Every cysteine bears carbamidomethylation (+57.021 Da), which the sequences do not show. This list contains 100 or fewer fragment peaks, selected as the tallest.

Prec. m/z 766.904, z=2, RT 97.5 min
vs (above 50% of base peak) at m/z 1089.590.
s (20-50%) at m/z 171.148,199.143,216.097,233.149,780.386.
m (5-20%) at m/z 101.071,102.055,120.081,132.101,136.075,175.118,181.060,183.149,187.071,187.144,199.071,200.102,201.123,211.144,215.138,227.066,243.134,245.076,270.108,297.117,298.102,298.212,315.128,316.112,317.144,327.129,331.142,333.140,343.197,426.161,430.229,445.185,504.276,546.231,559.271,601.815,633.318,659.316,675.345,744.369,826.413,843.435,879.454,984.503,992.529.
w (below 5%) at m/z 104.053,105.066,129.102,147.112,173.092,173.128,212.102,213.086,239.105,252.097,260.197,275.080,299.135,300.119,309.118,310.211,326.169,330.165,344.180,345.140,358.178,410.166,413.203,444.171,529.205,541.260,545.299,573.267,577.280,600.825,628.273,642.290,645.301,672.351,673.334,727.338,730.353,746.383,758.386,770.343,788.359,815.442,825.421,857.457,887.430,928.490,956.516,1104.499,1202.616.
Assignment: VVVTNCGLIESQTL
Confidence: 0.99
Modifications: only the fixed ones
Molecular formula: C65H113N17O23S
Monoisotopic mass: 1531.7916 Da
Intensity explained: 34%
Backbone bonds with an ion: 8 of 13
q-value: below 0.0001
Annotation: 132.101 [y1]; 233.149 [y2]; 577.280 [y5]; 199.143 [b2]; 298.212 [b3]; 673.334 [b6]; 730.353 [b7]; 843.435 [b8]; 956.516 [b9]; 215.138 [y2-H2O]; 343.197 [y3-H2O]; 344.180 [y3-NH3]; 430.229 [y4-H2O]; 559.271 [y5-H2O]; 672.351 [y6-H2O]; 825.421 [b8-H2O]; 826.413 [b8-NH3]; 171.148 [a2]; 815.442 [a8]; 758.386 [prec-NH3++]; 299.135 [int SQT-H2O]; 317.144 [int SQT]; 327.129 [int ESQ-H2O]; 330.165 [int IES]; 331.142 [int CGL]; 345.140 [int ESQ]; 445.185 [int NCGL]; 101.071 [immonium Q]; 102.055 [immonium E]

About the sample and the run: The study asks how loss of mitochondrial tRNA and ribosomal protein genes has reshaped the mitochondrial translation machinery, by comparing proteomes of purified mitochondria, purified chloroplasts and total leaf tissue across flowering plants with different mitochondrial gene content. Two biological replicates were taken per species and sample type. This subset holds the Arabidopsis thaliana purified chloroplast replicates. Sample details: organism: Arabidopsis thaliana; strain: Col-0; material: purified chloroplasts from rosette leaves; time: about 9 weeks after sowing; medium: potting mix, short day (10 h light); extract: PreOmics iST lysis, S-trap tryptic digest. Digestion of the proteins employed trypsin. Peptides were fragmented with HCD and the spectra were recorded on Q Exactive HF.